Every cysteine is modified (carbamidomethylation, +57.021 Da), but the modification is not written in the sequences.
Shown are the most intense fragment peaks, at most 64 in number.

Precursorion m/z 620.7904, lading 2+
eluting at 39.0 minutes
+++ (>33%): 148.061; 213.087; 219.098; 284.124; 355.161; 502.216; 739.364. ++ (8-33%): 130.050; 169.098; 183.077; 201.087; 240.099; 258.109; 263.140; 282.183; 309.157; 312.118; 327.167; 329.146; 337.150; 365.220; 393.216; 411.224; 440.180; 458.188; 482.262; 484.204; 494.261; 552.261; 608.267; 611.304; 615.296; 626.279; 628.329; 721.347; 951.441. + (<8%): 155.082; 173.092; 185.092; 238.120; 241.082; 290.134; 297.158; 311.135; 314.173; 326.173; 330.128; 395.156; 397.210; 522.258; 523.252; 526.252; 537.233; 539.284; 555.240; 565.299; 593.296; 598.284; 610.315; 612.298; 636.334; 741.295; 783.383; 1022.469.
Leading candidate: EAEQPALPDAAE [confident]
PTMs: none
Calculated mass: 1239.5619 Da
Error: +3.5 ppm
Cleavages seen: 9 of 11
Protein: DNA-directed RNA polymerase subunit beta (rpoB, Q57CP8)
Position in protein: 1366-1377
Taxon: Brucella abortus
Order taken from the database: E1-A2, P8-D9
Matched peaks: 148.06 is y1, 219.10 is y2, 290.13 is y3, 502.22 is y5, 615.30 is y6, 783.38 is y8, 201.09 is b2, 330.13 is b3, 458.19 is b4, 555.24 is b5, 626.28 is b6, 739.36 is b7, 951.44 is b9, 1022.47 is b10, 130.05 is y1-H2O, 484.20 is y5-H2O, 183.08 is b2-H2O, 312.12 is b3-H2O, 440.18 is b4-H2O, 537.23 is b5-H2O, 608.27 is b6-H2O, 721.35 is b7-H2O, 173.09 is a2, 598.28 is a6, 169.10 is internal PA, 185.09 is internal PD-CO, 213.09 is internal PD, 240.10 is internal EQ-H2O, 258.11 is internal EQ, 282.18 is internal PAL, 284.12 is internal PDA, 297.16 is internal QPA, 311.14 is internal AEQ-H2O, 326.17 is internal LPD, 329.15 is internal AEQ, 337.15 is internal EQP-H2O, 355.16 is internal EQP, 397.21 is internal ALPD, 494.26 is internal PALPD, 565.30 is internal PALPDA

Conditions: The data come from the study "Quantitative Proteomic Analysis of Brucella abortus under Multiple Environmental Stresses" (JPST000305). In terms of species, the sample is from Brucella abortus. Sample details: strain: 104-M; material: cells. Enzymatic digestion was performed using trypsin. The peptides were measured on Q Exactive.